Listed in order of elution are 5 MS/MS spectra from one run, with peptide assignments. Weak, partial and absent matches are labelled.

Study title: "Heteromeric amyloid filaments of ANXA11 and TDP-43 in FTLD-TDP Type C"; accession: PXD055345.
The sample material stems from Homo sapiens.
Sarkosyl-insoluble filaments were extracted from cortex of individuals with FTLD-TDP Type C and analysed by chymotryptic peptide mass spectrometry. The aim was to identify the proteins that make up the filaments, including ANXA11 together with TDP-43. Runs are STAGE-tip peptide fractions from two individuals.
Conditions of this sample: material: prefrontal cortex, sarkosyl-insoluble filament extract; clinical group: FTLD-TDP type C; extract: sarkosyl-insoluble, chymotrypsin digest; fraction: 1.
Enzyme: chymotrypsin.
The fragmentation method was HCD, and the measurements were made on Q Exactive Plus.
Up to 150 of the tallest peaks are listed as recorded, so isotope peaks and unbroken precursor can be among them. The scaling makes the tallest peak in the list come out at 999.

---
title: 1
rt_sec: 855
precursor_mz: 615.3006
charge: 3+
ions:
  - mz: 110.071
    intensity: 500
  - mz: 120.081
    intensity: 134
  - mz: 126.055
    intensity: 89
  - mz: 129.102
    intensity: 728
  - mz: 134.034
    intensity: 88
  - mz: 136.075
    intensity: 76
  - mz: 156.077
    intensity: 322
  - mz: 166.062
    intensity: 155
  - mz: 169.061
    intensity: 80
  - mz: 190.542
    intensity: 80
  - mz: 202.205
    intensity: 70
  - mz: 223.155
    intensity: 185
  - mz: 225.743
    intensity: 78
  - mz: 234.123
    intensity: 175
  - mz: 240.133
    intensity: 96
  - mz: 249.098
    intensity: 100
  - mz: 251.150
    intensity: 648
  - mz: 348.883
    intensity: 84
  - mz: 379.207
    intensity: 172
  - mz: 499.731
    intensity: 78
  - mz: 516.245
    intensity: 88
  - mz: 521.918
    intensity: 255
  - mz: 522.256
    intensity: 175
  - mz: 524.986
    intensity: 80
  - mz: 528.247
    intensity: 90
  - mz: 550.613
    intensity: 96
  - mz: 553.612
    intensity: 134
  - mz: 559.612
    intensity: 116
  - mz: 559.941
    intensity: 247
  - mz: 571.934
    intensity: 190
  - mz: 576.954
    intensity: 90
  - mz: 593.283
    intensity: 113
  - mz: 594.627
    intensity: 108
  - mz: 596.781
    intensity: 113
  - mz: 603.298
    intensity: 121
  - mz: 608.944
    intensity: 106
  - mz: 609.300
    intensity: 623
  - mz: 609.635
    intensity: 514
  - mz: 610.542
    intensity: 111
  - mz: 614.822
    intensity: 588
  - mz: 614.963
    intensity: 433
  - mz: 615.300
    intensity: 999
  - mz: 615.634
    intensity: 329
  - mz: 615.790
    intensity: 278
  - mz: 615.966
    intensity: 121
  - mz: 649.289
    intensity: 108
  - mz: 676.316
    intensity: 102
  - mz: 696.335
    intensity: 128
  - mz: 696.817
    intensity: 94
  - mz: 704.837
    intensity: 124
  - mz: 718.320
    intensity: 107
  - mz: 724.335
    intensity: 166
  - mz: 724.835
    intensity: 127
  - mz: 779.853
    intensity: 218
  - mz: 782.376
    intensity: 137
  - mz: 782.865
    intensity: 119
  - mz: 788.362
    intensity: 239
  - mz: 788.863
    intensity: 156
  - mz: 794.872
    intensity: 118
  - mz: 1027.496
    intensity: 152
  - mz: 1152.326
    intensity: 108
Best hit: unidentified
Neutral mass: 1842.880 Da

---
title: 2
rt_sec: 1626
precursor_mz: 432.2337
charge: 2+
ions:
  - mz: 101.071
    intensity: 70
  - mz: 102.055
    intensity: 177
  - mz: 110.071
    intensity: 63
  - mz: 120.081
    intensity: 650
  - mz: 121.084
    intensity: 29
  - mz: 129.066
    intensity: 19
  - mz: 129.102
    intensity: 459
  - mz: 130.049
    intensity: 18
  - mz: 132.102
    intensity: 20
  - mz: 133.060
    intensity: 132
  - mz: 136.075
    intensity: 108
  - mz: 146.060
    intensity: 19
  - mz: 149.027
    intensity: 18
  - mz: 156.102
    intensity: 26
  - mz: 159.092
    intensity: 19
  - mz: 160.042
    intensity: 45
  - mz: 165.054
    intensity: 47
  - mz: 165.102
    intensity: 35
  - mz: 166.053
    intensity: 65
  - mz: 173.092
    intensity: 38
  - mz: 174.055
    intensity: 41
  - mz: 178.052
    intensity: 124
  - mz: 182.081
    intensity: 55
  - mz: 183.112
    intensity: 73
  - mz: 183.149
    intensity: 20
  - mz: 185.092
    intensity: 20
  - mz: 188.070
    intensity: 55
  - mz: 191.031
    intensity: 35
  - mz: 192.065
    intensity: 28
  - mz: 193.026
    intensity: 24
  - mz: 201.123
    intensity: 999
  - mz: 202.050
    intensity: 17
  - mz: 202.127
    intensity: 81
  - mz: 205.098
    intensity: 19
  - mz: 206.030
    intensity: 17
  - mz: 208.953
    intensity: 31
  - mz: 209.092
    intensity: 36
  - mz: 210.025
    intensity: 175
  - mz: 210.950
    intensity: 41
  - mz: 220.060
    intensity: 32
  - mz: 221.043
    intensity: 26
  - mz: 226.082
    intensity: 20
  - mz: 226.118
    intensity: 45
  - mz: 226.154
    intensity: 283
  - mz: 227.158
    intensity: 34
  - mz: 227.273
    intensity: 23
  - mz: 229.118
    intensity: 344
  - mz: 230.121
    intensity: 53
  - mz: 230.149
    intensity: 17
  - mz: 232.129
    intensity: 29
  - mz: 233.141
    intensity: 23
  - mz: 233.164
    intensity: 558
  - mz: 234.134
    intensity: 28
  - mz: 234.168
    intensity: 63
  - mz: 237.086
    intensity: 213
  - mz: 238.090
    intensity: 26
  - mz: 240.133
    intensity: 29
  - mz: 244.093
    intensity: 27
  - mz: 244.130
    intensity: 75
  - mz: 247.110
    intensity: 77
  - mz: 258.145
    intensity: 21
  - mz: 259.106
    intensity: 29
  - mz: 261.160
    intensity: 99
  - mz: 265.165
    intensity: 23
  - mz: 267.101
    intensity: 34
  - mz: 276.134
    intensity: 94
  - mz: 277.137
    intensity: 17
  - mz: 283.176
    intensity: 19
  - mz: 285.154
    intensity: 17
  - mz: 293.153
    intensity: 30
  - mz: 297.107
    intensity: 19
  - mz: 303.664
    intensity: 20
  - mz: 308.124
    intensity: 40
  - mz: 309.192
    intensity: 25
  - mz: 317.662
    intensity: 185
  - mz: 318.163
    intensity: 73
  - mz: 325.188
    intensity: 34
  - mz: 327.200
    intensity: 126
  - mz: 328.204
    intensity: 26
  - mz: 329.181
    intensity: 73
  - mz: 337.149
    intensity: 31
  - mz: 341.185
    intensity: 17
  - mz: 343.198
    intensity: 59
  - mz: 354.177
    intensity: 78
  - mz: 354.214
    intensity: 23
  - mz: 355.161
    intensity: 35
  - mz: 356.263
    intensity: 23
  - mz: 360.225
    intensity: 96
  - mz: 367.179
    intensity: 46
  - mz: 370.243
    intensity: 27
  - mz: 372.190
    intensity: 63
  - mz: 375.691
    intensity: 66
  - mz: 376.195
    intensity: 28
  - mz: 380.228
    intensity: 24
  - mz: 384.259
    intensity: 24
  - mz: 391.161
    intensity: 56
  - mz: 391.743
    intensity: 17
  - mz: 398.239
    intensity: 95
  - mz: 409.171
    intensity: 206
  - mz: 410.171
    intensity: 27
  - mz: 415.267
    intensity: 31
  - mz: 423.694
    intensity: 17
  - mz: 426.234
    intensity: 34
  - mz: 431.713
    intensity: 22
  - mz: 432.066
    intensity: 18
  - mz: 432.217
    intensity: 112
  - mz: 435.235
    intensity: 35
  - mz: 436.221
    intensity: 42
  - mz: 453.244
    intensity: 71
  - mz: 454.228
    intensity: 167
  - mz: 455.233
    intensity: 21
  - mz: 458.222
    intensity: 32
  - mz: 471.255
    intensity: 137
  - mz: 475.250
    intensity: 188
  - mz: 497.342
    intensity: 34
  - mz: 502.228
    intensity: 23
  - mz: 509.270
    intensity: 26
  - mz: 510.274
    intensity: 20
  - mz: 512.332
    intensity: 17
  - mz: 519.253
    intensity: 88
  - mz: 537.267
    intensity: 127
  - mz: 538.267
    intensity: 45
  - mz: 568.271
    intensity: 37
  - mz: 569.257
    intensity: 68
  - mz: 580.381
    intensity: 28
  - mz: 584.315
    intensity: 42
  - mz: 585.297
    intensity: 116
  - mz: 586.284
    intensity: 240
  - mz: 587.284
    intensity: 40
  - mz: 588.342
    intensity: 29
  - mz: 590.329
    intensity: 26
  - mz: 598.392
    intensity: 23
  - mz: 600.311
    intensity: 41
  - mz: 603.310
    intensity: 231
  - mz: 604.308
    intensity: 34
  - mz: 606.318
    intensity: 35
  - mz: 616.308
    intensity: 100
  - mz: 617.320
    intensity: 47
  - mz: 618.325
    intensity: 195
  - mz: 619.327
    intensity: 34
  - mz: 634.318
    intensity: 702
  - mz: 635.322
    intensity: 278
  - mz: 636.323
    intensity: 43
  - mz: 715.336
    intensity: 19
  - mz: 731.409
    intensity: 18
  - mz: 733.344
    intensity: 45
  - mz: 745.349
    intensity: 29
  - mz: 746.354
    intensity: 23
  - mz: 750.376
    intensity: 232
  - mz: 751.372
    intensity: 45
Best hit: IFQDKVN, confident
Neutral mass: 862.453 Da | Stretches of unproven order: none
Ions assigned:
120.08 → imm. F
233.16 → a2
586.28 → y5-17
750.38 → y6
603.31 → y5
475.25 → y4
471.26 → QDKV internal
133.06 → y1
585.30 → y5-18
261.16 → b2
360.23 → y3
519.25 → FQDK internal
101.07 → imm. Q
375.69 → y6(2+)
372.19 → b3-17
234.17 → a2+i
343.20 → y3-17
391.16 → FQD internal
367.18 → y6-17(2+)
733.34 → y6-17
587.28 → y5-17+i
604.31 → y5+i
458.22 → y4-17
293.15 → y5-18(2+)
121.08 → imm. F+i
232.13 → y2
376.20 → y6(2+)+i
731.41 → b6

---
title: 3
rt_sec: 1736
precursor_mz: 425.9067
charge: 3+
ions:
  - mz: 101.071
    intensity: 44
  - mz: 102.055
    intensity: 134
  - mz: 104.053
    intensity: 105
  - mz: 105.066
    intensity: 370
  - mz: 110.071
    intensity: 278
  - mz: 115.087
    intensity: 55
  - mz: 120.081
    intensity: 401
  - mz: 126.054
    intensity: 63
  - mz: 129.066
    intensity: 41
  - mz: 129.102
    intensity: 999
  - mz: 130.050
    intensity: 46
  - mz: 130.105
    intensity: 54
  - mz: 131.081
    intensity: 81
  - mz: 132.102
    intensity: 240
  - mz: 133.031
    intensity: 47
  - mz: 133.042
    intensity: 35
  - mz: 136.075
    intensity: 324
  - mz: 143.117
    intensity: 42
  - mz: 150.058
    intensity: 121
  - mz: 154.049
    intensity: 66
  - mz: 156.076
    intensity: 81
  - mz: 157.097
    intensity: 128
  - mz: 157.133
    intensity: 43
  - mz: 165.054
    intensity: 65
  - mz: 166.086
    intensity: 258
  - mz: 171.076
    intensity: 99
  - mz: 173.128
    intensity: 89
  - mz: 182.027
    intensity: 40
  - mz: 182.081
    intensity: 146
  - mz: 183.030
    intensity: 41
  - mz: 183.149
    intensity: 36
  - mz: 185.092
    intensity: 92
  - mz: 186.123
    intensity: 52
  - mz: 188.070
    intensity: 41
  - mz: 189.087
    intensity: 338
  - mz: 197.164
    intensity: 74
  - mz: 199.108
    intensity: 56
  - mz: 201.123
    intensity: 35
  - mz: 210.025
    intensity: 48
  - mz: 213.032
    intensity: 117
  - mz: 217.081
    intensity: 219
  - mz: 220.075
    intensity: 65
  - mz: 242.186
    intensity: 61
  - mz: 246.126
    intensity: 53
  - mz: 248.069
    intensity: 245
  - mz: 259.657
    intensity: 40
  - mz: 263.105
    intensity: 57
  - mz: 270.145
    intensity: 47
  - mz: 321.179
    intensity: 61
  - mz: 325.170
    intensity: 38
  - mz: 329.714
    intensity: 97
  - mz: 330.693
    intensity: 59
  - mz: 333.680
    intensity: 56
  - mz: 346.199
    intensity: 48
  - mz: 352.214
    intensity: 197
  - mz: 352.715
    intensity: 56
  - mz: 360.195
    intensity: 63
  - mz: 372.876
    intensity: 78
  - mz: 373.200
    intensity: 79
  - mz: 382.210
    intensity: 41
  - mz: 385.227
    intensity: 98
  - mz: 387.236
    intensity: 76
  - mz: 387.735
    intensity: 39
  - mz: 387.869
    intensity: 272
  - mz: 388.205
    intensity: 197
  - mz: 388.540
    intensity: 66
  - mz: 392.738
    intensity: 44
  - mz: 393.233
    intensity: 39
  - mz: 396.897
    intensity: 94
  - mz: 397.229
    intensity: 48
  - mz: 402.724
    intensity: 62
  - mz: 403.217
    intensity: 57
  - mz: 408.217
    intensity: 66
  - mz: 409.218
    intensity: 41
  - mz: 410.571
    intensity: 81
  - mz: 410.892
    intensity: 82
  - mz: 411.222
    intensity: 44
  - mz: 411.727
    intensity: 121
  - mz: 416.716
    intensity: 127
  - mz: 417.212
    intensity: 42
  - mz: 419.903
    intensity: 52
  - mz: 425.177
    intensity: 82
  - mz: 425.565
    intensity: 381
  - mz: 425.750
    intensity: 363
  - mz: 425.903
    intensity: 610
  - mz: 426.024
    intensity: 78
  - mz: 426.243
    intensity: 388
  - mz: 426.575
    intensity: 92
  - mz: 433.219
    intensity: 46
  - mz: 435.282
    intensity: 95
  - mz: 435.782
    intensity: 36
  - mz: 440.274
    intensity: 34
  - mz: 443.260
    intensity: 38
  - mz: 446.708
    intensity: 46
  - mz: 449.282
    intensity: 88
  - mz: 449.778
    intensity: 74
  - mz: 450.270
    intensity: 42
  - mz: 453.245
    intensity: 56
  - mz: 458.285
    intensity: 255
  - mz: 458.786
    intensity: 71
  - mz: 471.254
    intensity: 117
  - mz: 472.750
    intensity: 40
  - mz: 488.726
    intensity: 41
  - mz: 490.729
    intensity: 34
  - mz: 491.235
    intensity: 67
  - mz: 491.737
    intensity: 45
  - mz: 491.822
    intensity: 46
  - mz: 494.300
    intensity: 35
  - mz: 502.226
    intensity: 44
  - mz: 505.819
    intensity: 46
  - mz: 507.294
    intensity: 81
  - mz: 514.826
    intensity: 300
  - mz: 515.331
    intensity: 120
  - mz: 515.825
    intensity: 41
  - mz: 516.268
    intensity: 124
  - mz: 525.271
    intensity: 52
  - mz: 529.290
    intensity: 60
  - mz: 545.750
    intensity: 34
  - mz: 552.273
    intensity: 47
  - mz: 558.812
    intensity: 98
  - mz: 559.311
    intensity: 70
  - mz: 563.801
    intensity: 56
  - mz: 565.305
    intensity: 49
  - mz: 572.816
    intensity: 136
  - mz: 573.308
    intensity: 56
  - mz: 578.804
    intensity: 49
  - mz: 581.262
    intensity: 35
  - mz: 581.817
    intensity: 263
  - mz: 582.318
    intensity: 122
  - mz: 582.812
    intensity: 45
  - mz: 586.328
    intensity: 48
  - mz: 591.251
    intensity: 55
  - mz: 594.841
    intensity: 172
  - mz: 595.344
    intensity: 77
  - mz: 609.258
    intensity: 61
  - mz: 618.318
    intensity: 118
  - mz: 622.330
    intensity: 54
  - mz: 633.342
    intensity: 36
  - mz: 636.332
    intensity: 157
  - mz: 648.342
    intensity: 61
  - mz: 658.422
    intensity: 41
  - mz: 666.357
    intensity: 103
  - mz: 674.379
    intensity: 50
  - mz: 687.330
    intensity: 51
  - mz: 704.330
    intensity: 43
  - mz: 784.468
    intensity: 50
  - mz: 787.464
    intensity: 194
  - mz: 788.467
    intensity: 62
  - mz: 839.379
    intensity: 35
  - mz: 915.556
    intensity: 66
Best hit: SC(cam)LKEERKIL, confident
Neutral mass: 1274.698 Da | Stretches of unproven order: E6-K8
Ions assigned:
514.83 → y8(2+)
458.29 → y7(2+)
248.07 → b2
132.10 → y1
787.46 → y6
594.84 → y9(2+)
102.06 → imm. E
516.27 → b8(2+)
515.33 → y8(2+)+i
385.23 → y6-18(2+)
329.71 → y5(2+)
396.90 → y9(3+)
449.28 → y7-18(2+)
595.34 → y9(2+)+i
458.79 → y7(2+)+i
915.56 → y7
220.08 → a2
788.47 → y6+i
563.80 → b9-18(2+)
419.90 → prec-18(3+)
397.23 → y9(3+)+i
586.33 → y9-17(2+)
505.82 → y8-18(2+)
658.42 → y5
133.04 → imm. C(cam)

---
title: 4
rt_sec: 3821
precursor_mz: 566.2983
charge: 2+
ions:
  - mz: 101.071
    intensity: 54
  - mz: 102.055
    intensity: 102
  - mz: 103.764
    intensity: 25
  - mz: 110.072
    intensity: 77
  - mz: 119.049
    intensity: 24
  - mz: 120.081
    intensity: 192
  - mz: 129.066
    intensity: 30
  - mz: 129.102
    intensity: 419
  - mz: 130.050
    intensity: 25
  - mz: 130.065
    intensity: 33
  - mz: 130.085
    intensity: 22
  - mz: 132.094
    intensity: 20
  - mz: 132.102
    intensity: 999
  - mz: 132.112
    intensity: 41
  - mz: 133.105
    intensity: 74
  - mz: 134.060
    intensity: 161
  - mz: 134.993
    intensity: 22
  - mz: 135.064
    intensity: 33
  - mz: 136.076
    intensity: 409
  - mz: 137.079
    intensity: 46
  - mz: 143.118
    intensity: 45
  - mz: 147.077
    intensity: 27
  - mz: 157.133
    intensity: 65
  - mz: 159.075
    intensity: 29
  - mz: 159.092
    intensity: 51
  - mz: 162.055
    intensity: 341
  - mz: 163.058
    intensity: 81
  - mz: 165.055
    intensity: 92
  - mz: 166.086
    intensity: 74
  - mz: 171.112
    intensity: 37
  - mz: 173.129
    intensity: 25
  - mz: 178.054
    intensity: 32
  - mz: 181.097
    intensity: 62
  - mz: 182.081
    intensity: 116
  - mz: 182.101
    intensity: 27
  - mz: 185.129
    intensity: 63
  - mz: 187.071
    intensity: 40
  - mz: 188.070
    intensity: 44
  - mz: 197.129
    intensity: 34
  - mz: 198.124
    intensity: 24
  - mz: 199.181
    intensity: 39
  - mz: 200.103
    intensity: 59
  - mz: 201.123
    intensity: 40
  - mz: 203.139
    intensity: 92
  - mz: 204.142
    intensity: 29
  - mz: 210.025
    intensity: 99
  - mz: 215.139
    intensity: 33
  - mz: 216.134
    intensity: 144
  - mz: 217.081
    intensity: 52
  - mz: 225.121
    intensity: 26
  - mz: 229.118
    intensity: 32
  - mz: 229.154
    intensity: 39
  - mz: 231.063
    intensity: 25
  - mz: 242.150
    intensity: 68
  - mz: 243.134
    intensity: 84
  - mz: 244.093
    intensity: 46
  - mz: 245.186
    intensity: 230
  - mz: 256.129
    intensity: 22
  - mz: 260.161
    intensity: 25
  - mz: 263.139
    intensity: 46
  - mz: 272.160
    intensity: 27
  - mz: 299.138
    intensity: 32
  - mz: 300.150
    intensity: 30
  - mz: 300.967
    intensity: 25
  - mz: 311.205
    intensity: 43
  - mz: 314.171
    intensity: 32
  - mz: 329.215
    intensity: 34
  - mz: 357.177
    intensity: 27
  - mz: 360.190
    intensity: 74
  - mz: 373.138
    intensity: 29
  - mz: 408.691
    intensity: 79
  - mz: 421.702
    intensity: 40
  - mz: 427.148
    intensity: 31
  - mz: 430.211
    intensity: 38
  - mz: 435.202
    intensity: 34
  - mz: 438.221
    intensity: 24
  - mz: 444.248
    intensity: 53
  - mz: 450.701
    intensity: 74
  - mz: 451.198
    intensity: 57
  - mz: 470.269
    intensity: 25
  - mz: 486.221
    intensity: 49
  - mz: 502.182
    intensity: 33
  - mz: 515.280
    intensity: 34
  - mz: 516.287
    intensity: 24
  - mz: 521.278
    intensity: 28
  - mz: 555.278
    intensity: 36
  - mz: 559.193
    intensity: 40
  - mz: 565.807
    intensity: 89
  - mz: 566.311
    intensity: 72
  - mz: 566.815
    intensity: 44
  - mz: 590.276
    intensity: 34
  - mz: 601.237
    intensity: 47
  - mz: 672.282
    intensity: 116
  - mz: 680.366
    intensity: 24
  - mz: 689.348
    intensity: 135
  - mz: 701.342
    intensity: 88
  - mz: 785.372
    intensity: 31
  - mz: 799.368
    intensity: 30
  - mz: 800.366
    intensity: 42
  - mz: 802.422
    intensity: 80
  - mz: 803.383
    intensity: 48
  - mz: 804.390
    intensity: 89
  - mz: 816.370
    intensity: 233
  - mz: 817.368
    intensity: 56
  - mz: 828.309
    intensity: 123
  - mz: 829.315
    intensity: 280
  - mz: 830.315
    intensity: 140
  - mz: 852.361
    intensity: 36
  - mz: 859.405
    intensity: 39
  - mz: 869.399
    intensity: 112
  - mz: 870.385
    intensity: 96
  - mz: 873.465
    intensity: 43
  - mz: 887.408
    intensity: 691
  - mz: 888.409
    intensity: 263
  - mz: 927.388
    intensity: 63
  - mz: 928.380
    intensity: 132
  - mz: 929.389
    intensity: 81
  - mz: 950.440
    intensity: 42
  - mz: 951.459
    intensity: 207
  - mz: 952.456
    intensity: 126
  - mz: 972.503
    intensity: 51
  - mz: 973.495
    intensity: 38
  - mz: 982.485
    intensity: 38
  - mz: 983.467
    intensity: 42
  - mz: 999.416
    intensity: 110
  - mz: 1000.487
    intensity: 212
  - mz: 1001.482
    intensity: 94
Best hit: SKLDQEDALL, confident
Neutral mass: 1130.582 Da | Stretches of unproven order: S1-K2, Q5-E6
Ions assigned:
132.10 → y1
887.41 → b8
888.41 → b8+i
816.37 → b7
245.19 → y2
1000.49 → b9
216.13 → b2
869.40 → b8-18
102.06 → imm. E
870.39 → b8-17
1001.48 → b9+i
701.34 → b6
408.69 → b7(2+)
133.11 → y1+i
817.37 → b7+i
101.07 → imm. Q
444.25 → b4
972.50 → a9
486.22 → LDQE internal
803.38 → y7
311.21 → b3-18
983.47 → b9-17
982.49 → b9-18
555.28 → b5-17
435.20 → b8-18(2+)
329.22 → b3
785.37 → y7-18
357.18 → LDQ internal
198.12 → b2-18

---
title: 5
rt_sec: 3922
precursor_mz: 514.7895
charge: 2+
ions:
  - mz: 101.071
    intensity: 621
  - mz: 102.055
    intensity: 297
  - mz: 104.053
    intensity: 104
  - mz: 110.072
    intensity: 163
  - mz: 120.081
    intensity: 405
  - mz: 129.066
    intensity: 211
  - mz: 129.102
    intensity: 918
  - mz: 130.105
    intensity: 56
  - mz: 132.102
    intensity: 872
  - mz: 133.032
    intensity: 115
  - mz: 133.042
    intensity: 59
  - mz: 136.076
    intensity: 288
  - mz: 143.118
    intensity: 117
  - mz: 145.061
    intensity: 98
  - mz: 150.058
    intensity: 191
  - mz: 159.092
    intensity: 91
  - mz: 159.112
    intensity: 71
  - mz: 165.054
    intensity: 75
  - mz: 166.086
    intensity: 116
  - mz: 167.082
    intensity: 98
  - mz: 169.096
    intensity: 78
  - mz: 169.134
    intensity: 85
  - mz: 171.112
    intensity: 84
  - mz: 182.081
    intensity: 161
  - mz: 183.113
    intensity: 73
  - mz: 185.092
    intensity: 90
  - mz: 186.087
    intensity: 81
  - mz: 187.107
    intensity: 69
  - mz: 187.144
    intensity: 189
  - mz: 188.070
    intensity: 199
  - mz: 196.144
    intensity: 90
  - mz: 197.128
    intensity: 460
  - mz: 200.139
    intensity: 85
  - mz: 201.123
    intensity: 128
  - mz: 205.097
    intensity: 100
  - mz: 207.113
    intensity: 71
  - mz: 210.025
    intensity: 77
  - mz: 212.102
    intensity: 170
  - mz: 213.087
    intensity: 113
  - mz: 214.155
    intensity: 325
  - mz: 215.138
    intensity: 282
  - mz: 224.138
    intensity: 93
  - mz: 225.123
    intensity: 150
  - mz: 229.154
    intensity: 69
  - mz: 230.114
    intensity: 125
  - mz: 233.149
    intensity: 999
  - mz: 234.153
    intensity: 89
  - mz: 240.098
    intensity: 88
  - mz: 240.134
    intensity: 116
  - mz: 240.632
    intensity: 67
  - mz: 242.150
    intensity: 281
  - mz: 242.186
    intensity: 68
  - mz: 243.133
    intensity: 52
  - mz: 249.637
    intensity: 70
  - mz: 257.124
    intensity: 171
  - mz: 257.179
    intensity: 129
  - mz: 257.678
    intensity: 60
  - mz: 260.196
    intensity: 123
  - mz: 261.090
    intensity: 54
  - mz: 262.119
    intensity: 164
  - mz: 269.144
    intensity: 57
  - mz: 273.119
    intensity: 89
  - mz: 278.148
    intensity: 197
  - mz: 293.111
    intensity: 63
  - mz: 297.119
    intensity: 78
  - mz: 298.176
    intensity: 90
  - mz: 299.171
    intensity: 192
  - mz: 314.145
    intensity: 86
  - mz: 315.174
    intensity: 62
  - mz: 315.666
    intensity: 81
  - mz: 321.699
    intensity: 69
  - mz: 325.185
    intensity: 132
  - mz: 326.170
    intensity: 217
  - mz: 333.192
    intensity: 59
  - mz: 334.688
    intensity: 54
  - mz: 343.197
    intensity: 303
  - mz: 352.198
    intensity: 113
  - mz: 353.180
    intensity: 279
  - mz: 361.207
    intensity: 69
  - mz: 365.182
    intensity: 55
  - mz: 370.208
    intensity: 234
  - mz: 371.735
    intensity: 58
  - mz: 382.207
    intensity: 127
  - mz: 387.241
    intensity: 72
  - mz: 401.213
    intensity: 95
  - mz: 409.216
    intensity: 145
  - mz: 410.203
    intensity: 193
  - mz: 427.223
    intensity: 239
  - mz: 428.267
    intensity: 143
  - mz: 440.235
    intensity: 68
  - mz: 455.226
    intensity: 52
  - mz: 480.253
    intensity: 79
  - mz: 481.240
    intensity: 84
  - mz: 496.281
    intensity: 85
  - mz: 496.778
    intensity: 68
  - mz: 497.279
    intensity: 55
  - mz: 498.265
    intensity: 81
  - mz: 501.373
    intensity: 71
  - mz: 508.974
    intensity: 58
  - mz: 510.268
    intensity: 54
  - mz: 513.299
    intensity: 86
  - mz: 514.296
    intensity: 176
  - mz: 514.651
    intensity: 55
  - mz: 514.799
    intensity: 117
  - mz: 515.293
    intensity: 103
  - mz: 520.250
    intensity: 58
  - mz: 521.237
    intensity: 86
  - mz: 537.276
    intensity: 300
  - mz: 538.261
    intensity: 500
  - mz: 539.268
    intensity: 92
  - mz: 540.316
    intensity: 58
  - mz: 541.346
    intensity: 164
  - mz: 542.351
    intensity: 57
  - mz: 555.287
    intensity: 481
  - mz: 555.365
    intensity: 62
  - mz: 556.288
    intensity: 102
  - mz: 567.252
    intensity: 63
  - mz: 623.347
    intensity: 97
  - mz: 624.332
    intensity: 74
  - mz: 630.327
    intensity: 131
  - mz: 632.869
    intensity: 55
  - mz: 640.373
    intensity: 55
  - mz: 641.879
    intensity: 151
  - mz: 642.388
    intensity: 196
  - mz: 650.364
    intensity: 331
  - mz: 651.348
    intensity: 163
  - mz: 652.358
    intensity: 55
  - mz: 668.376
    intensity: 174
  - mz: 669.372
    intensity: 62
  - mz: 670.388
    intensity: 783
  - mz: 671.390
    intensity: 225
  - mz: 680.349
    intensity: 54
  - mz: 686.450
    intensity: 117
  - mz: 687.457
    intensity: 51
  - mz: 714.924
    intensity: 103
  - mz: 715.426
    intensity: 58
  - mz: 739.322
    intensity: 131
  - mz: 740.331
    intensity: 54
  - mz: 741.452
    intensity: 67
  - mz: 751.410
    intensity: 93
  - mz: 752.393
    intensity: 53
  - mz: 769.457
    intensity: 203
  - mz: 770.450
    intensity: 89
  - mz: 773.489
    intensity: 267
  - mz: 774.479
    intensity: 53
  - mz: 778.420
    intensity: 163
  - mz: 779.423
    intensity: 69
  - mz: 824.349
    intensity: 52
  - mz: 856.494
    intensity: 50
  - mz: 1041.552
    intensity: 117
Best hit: QIQQGLQTL, confident
Neutral mass: 1027.564 Da | Stretches of unproven order: Q1-I2
Ions assigned:
233.15 → y2
132.10 → y1
101.07 → a1
538.26 → b5-17
555.29 → b5
650.36 → b6-18
214.16 → a2
343.20 → y3-18
537.28 → b5-18
215.14 → y2-18
242.15 → b2
353.18 → b3-17
370.21 → b3
299.17 → QGL internal
668.38 → b6
651.35 → b6-17
778.42 → b7-18
225.12 → b2-17
352.20 → b3-18
556.29 → b5+i
224.14 → b2-18
539.27 → b5-17+i
234.15 → y2+i
314.15 → QQG internal
481.24 → b4-17
498.27 → b4
480.25 → b4-18
361.21 → y3
779.42 → b7-18+i
640.37 → a6